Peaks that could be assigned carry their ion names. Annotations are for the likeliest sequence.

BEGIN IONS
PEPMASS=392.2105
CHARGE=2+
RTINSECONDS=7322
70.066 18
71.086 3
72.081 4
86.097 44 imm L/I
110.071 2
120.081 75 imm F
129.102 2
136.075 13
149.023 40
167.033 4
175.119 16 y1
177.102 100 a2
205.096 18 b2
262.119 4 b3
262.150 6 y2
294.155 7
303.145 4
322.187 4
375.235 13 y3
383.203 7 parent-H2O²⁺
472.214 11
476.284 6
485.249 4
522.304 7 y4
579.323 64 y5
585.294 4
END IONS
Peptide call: GFGFISR
P(correct): 0.99
Could also be: n/a
Formula: C37H54N10O9
Theoretical neutral mass: 782.4075 Da
Error: -1.4 ppm
Intensity explained: 74%
Bond coverage: 5 of 6
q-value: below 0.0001
Protein match: Cold-shock protein (PP_1209, Q88NJ8)
Residues: 142-148
Organism: Pseudomonas putida
Observed mass: 782.406 Da

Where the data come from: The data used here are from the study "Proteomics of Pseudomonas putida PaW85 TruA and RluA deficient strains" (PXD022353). Source organism: Pseudomonas putida KT2440. Conditions of this sample: strain: PaW85 (KT2440 isogenic); material: whole cells; genotype: rluA deletion; medium: M9 glucose + casamino acids; time: mid-log phase. The protease here was trypsin. Note that the instrument was LTQ Orbitrap XL.